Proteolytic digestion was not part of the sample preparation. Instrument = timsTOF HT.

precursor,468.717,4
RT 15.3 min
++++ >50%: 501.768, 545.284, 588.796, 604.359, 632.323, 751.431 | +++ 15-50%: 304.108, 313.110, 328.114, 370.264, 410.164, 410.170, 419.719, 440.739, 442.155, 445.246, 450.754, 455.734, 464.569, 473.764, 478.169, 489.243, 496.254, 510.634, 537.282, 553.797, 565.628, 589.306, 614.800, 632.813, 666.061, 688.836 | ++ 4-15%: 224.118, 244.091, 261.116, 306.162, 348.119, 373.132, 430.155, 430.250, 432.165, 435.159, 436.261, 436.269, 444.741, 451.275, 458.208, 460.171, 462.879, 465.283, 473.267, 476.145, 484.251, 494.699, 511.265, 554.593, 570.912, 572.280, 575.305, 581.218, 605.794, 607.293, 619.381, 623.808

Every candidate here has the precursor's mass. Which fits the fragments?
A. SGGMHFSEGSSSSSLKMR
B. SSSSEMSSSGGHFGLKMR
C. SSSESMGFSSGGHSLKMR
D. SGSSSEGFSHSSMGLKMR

It's B: SSSSEMSSSGGHFGLKMR. Matching the b and y ions to the spectrum gives 1 for A, 10 for B, 3 for C and 2 for D.

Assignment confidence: 0.99
Labelled peaks:
ion	m/z
y(5)	604.359
y(10)++	545.284
y(12)++	632.323
y(11)++	588.796
y(9)++	501.768
y(6)	751.431
y(13)-H2O++	688.836
b(5)	478.169
b(5)-H2O	460.171
y(8)++	473.267
y(7)++	444.741
int. SEM	348.119
b(3)-H2O	244.091
int. GLKM	430.250
y(2)	306.162
y(12)-NH3++	623.808